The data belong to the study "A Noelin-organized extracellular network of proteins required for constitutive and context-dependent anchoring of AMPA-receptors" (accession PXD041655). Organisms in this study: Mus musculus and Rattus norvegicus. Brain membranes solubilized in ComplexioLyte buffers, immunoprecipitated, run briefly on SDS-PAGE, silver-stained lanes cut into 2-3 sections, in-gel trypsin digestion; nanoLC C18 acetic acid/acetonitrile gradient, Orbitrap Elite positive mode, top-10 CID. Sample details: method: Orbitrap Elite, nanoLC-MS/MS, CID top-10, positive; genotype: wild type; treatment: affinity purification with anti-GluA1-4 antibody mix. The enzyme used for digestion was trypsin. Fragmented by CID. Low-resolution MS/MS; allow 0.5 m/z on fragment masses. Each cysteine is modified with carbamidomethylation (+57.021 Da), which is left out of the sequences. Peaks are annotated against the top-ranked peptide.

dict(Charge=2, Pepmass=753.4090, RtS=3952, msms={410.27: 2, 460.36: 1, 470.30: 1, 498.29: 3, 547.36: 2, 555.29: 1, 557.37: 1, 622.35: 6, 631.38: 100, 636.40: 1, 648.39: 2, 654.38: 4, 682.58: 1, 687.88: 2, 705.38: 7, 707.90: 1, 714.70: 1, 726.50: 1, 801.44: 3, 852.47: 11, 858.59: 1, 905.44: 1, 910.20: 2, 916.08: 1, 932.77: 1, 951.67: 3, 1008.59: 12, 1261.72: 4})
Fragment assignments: 498.29 is b5; 547.36 is y5; 555.29 is b6; 622.35 is y13-H2O++; 631.38 is y13++ or y6-NH3; 636.40 is b7-H2O; 648.39 is y6; 654.38 is b7; 705.38 is y7; 801.44 is b8; 852.47 is y8; 951.67 is y9; 1008.59 is y10; 1261.72 is y13
ID: MLPGVGVFGTSLTAR [99%]
Modifications: none | Monoisotopic mass: 1504.8072 Da | Mass error: -2.5 ppm | Cleavages seen: 7 of 14